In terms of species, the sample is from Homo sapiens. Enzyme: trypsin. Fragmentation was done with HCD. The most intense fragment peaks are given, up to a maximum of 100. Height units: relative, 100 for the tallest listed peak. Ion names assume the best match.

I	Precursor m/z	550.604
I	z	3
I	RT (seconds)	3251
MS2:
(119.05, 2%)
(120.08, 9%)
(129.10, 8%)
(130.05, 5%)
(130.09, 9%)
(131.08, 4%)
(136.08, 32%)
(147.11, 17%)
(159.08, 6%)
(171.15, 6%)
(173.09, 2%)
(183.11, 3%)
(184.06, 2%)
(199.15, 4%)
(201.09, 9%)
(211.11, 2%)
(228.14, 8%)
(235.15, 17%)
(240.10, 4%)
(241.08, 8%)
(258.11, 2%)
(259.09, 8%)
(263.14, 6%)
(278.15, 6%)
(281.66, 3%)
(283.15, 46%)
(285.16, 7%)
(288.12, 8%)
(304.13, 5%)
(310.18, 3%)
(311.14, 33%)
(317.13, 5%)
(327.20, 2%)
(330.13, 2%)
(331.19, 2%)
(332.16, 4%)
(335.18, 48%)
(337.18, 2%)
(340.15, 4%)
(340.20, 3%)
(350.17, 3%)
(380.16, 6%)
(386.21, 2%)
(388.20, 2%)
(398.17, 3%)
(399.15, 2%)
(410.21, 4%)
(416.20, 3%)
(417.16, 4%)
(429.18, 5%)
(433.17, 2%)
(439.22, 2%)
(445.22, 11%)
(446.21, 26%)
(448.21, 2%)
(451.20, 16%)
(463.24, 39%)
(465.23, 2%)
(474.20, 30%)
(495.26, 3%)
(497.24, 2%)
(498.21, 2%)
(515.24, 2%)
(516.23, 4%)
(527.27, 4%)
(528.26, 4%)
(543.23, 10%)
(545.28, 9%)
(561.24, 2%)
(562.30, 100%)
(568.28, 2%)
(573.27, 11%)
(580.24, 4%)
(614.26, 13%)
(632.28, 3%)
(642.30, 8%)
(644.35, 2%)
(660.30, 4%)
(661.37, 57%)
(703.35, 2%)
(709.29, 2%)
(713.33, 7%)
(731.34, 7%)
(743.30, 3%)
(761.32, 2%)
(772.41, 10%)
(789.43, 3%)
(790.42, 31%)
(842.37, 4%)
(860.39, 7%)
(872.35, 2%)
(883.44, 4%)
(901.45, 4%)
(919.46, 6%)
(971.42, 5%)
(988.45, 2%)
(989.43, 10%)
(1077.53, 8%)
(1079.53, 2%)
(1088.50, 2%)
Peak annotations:
147.11  y_1 +K
278.15  y_2 +M
335.18  y_3 +G
463.24  y_4 +Q
562.30  y_5 +V
281.66  y_5^2
661.37  y_6 +V
331.19  y_6^2
790.42  y_7 +Q(deam)
919.46  y_8 +E
1077.53  y_10 +SA
311.14  b_2 +YF
474.20  b_3 +Y
573.27  b_4 +V
660.30  b_5 +S
731.34  b_6 +A
860.39  b_7 +E
989.43  b_8 +Q(deam)
1088.50  b_9 +V
129.10  y_1-H2O
130.09  y_1-NH3
445.22  y_4-H2O
545.28  y_5-NH3
644.35  y_6-NH3
901.45  y_8-H2O
642.30  b_5-H2O
713.33  b_6-H2O
842.37  b_7-H2O
971.42  b_8-H2O
283.15  a_2
446.21  a_3
703.35  a_6
131.08  internal SA-CO
159.08  internal SA
171.15  internal VV-CO
173.09  internal AE-CO
199.15  internal VV
201.09  internal AE
228.14  internal VQ
235.15  internal YV-CO
241.08  internal EQ(deam)-H2O
259.09  internal EQ(deam)
263.14  internal YV
285.16  internal VQG
288.12  internal SAE
317.13  internal QGM
327.20  internal VVQ
330.13  internal AEQ(deam)
332.16  internal YVS-H2O
350.17  internal YVS
410.21  internal FYV
416.20  internal VQGM
417.16  internal SAEQ(deam)
497.24  internal FYVS
120.08  F immonium
136.08  Y immonium
Candidate: YFYVSAEQ(deam)VVQGMK
Confidence in the match: 99%
Next best: nothing close
Modified residues: deamidation on Q8 | Bond coverage: 12 of 13 | From protein: Thioredoxin domain-containing protein 12 (TXNDC12, O95881) | Residues: 139-152 | Observed mass: 1648.790 Da | Residues the ladder does not order: Y1-F2